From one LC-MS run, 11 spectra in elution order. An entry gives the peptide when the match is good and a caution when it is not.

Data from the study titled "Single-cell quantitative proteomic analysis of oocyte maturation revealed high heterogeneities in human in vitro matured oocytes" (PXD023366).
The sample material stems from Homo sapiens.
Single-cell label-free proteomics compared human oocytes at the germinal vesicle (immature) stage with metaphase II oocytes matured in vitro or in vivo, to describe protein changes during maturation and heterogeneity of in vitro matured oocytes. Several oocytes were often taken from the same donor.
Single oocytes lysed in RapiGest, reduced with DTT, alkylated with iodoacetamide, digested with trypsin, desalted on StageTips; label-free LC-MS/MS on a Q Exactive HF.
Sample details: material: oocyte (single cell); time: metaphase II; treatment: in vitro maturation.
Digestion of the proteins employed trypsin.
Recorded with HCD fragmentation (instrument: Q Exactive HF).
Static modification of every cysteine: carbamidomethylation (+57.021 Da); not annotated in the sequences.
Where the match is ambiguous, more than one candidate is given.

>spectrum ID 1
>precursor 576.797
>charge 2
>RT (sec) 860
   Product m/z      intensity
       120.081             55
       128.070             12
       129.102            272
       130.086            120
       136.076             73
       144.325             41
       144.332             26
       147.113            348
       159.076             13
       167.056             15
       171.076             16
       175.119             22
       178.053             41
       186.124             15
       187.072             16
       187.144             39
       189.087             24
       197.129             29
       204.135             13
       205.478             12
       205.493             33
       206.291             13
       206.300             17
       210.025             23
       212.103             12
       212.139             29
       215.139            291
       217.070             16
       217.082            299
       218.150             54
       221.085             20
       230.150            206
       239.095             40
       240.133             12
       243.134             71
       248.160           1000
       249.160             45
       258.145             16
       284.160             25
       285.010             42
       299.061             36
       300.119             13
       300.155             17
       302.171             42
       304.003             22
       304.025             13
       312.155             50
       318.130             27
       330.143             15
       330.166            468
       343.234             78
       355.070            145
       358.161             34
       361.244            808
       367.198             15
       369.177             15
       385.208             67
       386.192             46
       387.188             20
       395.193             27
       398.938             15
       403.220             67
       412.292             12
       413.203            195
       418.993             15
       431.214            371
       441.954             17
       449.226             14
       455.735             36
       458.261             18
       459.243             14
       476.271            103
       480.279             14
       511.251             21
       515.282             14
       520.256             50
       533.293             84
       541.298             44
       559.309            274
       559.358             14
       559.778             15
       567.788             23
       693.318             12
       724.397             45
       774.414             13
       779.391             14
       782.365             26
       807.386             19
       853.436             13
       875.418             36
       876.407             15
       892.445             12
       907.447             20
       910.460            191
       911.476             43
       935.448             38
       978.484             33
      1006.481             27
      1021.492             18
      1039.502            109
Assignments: 129.10: y1-H2O | 130.09: y1-NH3 | 147.11: y1 | 215.14: a2 | 218.15: y2 | 243.13: b2 | 300.16: b3 | 455.74: y9^2 | 511.25: y10-H2O^2 | 520.26: y10^2 | 567.79: prec-H2O^2 | 779.39: a8 | 807.39: b8 | 853.44: y8 | 892.45: y9-H2O | 907.45: a9 | 910.46: y9 | 935.45: b9 | 978.48: a10 | 1006.48: b10 | 1021.49: y10-H2O | 1039.50: y10
Rank 1: IEGEGSVLQAK and a sodium ion in place of a proton (+21.982 Da), position not fixed by the fragments, 0.90

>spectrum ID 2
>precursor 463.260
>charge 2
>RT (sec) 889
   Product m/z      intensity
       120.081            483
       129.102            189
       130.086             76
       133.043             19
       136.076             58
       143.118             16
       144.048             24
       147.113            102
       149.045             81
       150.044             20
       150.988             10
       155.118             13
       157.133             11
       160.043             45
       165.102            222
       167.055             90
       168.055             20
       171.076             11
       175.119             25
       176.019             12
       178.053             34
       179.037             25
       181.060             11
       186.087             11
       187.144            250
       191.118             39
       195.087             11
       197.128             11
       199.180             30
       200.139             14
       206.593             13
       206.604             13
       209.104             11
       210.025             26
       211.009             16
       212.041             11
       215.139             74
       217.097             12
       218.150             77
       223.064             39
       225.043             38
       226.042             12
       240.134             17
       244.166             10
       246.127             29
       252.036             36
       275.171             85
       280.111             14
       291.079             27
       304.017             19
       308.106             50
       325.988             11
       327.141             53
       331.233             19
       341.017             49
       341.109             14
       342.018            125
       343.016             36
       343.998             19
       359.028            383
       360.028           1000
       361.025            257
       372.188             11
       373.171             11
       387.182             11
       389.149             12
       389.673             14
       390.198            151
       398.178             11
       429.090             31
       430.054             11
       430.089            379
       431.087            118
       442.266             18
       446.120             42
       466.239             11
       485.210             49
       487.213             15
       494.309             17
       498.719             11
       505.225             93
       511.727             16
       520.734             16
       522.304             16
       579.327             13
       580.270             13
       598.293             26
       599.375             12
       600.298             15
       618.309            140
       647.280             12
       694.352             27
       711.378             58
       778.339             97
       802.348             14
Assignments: 187.14: a2 | 197.13: b2-H2O | 215.14: b2 | 327.14: y3 | 398.18: y4 | 485.21: y5 | 598.29: y6 | 599.38: b6 | 694.35: y7-NH3 | 711.38: y7
Rank 1: TILISAHGN, 0.70

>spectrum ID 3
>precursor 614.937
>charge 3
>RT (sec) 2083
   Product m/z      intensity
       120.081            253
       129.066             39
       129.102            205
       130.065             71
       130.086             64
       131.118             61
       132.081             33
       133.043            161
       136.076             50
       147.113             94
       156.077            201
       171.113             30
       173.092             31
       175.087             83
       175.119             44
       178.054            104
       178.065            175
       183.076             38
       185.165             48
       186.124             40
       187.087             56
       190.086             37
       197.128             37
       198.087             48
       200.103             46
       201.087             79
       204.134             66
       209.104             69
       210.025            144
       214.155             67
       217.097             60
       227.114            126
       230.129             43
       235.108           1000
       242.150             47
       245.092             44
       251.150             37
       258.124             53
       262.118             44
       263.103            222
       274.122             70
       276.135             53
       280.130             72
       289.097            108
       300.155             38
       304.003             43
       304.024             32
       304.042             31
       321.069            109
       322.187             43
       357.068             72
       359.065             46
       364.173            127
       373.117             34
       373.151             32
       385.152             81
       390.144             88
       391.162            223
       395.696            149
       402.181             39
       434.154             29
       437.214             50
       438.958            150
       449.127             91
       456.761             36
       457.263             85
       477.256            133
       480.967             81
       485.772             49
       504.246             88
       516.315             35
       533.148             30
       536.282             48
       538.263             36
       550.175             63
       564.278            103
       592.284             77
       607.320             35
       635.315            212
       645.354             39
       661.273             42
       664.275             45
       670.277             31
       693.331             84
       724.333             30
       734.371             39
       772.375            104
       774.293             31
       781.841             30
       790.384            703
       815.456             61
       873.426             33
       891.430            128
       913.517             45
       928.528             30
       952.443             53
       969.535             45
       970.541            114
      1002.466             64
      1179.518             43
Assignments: 120.08: imm. F | 133.04: imm. C(cam) | 156.08: y1 | 209.10: y2-H2O | 214.16: QL-CO internal | 227.11: y2 | 235.11: a2 | 242.15: QL internal | 245.09: b2-H2O | 251.15: LH internal | 263.10: b2 | 274.12: LC internal | 276.14: FQ internal | 289.10: CQ internal | 300.16: TPT internal | 321.07: CC internal | 322.19: LHA internal | 364.17: y3 | 373.15: b3-H2O | 390.14: CQT internal | 391.16: b3 | 395.70: y7^2 | 402.18: QLC internal | 434.15: LCC internal | 437.21: y8-H2O^2 | 449.13: CCQ internal | 477.26: y4 | 504.25: b4 | 550.18: CCQT internal | 564.28: PTDLH internal | 592.28: y5 | 635.32: PTDLHA internal | 661.27: y11-H2O^2 | 664.28: b5 | 670.28: y11^2 | 693.33: y6 | 772.38: y7-H2O | 781.84: y13-H2O^2 | 790.38: y7 | 873.43: y8-H2O | 891.43: y8 | 1002.47: y9-NH3 | 1179.52: y10
Rank 1: DFQLCCQTPTDLHAH, 0.99
Backbone bonds with an ion: 12 of 14 | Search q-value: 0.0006 | Termini: one end was not made by the enzyme

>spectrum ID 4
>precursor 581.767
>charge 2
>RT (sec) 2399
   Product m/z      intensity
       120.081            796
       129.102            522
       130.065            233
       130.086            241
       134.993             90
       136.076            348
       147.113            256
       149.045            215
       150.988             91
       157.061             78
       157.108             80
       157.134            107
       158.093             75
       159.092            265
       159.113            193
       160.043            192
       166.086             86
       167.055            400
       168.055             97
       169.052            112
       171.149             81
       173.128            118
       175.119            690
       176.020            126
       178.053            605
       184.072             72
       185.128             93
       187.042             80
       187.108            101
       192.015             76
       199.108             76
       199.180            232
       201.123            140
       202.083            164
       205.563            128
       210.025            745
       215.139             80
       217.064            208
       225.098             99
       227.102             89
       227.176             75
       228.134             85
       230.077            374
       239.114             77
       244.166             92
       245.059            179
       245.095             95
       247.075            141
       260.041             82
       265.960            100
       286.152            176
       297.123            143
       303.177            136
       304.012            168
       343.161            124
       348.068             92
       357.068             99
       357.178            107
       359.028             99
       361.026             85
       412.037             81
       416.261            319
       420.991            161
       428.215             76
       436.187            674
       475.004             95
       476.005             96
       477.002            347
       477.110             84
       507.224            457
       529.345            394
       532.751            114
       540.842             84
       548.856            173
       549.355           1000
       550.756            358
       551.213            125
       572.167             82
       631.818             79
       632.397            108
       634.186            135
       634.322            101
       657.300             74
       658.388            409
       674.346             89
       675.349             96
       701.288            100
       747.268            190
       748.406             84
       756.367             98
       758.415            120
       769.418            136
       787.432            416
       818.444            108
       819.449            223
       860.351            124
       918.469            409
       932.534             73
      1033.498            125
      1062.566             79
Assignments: 157.11: y1-H2O | 158.09: y1-NH3 | 175.12: y1 | 217.06: a2 | 245.06: b2 | 286.15: y2-NH3 | 303.18: y2 | 416.26: y3 | 529.35: y4 | 634.19: b5 | 658.39: y5 | 747.27: b6 | 769.42: y6-H2O | 787.43: y6 | 860.35: b7 | 918.47: y7
Rank 1: M(ox)D(-h2o)MEEIIQR, 0.90
Backbone bonds with an ion: 7 of 8 | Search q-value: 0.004

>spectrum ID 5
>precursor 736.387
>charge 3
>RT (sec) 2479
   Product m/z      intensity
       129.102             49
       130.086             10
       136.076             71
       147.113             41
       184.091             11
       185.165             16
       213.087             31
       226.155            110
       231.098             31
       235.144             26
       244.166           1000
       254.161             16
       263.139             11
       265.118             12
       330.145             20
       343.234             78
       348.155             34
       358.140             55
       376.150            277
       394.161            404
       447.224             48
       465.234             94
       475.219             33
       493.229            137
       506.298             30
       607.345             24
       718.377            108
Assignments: 129.10: y1-H2O | 130.09: y1-NH3 | 136.08: imm. Y | 147.11: y1 | 265.12: b2 | 376.15: b3-H2O | 394.16: b3 | 465.23: a4 | 475.22: b4-H2O | 493.23: b4
Rank 1: IEEVPELPLVVEDKVEGYK plus a sodium ion in place of a proton (+21.982 Da), site not determined, 0.40

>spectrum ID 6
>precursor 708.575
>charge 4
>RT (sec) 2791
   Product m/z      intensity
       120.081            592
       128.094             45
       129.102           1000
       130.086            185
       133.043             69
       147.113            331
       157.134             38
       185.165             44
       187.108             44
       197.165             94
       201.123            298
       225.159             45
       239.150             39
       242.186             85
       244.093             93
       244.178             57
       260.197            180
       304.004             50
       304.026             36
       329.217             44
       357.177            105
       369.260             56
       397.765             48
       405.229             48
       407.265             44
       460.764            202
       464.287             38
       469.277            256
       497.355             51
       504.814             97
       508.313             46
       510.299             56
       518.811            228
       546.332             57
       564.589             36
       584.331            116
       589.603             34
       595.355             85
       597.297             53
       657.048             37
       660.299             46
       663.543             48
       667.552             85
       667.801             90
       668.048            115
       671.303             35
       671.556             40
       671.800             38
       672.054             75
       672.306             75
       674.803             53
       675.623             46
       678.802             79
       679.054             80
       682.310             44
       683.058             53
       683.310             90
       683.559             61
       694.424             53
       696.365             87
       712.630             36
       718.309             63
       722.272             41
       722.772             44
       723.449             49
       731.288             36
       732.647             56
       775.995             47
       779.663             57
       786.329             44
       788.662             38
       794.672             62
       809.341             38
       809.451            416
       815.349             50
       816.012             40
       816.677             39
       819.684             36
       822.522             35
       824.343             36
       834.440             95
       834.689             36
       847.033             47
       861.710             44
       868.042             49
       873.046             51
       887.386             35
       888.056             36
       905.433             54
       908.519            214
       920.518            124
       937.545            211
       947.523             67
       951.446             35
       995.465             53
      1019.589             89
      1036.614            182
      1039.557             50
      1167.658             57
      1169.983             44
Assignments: 120.08: imm. F | 129.10: y1-H2O | 130.09: y1-NH3 | 133.04: imm. C(cam) | 147.11: y1 | 185.17: a2 | 369.26: b3 | 405.23: b7^2 | 595.36: b5 | 671.30: PEVDVM internal | 694.42: b6 | 809.45: b7 | 908.52: b8 | 1039.56: b9
Rank 1: LVRPEVDVMCTAFHDNEETFLKK, carrying an iron(III) ion in place of three protons (+52.911 Da) at an undetermined site, 0.40

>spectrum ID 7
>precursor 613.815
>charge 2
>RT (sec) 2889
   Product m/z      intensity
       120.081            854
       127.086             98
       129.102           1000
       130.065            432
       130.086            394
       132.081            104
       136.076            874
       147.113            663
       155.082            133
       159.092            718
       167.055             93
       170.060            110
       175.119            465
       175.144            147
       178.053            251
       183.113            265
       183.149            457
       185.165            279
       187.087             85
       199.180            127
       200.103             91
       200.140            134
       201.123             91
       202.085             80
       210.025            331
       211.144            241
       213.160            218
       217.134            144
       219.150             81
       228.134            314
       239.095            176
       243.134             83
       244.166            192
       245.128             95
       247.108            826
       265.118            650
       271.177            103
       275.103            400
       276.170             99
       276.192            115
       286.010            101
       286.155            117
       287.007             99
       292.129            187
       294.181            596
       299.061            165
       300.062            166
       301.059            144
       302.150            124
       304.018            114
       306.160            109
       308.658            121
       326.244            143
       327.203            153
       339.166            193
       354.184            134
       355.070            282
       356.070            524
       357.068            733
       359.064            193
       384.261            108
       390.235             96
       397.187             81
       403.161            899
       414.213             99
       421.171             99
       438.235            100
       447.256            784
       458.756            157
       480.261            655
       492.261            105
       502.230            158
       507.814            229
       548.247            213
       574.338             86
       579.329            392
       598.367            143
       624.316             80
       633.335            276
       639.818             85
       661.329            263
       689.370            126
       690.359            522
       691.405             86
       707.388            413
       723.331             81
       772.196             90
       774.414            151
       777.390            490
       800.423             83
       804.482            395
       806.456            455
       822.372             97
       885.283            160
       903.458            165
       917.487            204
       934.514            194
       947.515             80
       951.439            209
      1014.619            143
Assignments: 120.08: imm. F | 129.10: y1-H2O | 130.09: y1-NH3 | 136.08: imm. Y | 147.11: y1 | 159.09: imm. W | 265.12: a2 | 275.10: b2-H2O | 276.17: y2-H2O | 294.18: y2 | 327.20: VQV internal | 403.16: b3-H2O | 414.21: QVW internal | 421.17: b3 | 480.26: y3 | 502.23: b4-H2O | 579.33: y4 | 690.36: y5-NH3 | 707.39: y5 | 806.46: y6 | 917.49: y7-NH3 | 934.51: y7
Rank 1: EYQVQVWFK, 0.99
Backbone bonds with an ion: 7 of 8 | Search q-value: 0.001

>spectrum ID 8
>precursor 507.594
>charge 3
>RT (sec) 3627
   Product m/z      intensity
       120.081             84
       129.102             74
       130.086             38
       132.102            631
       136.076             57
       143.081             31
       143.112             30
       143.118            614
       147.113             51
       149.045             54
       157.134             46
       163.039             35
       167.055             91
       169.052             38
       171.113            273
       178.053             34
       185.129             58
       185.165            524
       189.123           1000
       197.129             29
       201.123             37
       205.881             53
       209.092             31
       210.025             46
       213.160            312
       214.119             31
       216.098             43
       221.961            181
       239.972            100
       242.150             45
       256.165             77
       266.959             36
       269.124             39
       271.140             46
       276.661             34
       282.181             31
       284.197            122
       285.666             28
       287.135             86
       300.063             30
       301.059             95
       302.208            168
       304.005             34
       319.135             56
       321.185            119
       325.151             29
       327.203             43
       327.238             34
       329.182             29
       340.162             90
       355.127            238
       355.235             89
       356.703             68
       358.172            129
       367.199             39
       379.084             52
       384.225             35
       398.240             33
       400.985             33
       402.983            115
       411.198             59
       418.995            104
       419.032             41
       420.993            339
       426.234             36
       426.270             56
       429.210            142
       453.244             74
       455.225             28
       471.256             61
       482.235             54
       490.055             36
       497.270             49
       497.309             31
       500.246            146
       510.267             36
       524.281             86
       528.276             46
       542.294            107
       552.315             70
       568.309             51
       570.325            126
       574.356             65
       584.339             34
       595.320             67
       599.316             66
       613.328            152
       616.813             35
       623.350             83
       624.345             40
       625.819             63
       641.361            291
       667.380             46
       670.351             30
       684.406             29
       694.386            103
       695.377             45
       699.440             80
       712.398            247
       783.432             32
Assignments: nothing assigned
Rank 1: none found

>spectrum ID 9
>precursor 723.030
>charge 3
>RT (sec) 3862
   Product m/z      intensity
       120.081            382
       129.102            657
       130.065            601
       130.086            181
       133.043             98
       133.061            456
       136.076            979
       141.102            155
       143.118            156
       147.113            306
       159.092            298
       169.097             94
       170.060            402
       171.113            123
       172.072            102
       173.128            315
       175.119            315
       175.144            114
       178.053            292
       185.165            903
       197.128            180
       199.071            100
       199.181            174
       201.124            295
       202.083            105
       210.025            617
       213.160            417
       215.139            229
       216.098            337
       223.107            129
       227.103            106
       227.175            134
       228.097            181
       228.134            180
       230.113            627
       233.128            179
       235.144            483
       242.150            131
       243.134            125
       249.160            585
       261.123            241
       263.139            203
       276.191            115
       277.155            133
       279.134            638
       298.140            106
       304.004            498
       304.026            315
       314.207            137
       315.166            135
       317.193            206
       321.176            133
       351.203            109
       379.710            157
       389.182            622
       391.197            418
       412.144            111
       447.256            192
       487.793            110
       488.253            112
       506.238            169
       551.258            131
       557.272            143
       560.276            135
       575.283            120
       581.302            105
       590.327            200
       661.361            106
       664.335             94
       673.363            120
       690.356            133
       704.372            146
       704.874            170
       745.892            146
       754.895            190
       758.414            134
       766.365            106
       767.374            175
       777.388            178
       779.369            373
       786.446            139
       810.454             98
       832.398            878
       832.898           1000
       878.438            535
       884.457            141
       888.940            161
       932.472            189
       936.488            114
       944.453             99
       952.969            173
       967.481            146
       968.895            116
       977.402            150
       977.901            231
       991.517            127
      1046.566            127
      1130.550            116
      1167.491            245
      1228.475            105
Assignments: nothing assigned
Rank 1: unidentified

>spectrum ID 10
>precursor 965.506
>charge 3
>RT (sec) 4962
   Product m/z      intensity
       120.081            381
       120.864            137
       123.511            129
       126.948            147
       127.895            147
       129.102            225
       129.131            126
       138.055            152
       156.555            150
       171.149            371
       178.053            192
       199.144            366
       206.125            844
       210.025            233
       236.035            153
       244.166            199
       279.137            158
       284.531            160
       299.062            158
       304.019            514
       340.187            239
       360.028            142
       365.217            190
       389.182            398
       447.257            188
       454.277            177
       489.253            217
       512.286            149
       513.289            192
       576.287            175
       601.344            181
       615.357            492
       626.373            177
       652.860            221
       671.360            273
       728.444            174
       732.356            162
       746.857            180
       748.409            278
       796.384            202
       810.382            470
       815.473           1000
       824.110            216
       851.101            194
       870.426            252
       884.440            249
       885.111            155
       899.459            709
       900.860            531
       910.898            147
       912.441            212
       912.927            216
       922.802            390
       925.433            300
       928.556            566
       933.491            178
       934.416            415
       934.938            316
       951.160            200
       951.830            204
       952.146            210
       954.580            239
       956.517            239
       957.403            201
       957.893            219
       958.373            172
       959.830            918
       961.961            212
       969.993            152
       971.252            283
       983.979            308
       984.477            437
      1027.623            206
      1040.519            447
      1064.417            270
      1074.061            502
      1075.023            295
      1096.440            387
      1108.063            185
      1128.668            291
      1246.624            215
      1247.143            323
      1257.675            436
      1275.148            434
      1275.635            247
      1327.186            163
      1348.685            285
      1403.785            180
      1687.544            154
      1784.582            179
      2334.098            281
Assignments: 120.08: imm. F | 129.10: y1-H2O | 171.15: a2 | 199.14: b2 | 244.17: y2 | 615.36: y6 | 728.44: y7 | 815.47: y8 | 899.46: y25^3 | 928.56: y9 | 956.52: y18-NH3^2 | 959.83: prec-NH3^3 | 1027.62: y10 | 1128.67: y11 | 1275.15: y24^2 | 1348.69: y25^2
Rank 1: VVFGPELVSLGPEEQFTVLSLSAGRPK and a calcium ion in place of two protons (+37.947 Da), position not fixed by the fragments, 0.40

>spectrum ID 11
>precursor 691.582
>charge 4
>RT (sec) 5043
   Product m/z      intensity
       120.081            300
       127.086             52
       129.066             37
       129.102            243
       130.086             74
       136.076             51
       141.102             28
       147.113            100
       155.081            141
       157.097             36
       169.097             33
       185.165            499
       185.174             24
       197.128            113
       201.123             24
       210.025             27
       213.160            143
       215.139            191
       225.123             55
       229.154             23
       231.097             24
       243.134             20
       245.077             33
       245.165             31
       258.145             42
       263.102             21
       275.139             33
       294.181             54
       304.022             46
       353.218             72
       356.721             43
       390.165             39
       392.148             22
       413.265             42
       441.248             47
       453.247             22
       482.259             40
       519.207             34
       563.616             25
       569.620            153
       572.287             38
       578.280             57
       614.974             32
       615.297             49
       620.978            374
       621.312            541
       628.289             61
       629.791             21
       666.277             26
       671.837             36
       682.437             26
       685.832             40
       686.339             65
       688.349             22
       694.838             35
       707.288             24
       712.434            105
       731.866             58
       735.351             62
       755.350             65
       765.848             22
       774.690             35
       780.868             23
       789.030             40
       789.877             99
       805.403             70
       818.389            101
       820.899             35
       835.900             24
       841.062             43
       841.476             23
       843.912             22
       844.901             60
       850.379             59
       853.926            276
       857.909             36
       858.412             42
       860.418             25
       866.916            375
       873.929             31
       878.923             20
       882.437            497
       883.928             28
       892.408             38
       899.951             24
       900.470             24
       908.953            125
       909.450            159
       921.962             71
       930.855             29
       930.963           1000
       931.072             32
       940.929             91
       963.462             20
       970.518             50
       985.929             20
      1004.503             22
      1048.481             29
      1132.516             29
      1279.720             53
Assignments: 120.08: imm. F | 129.10: y1-H2O | 130.09: y1-NH3 | 136.08: imm. Y | 147.11: y1 | 215.14: a2 | 225.12: b2-H2O | 243.13: b2 | 294.18: y2 | 441.25: y3 | 482.26: b5-H2O | 572.29: y4 | 707.29: y11^2 | 735.35: y5 | 892.41: y15^2 | 940.93: y16^2 | 963.46: b10-NH3 | 1048.48: y18^2 | 1132.52: y20^2
Rank 1: EIGVTPASQPGSIIPNSNLDYMFFK with a calcium ion in place of two protons (+37.947 Da); the site is not settled, 0.40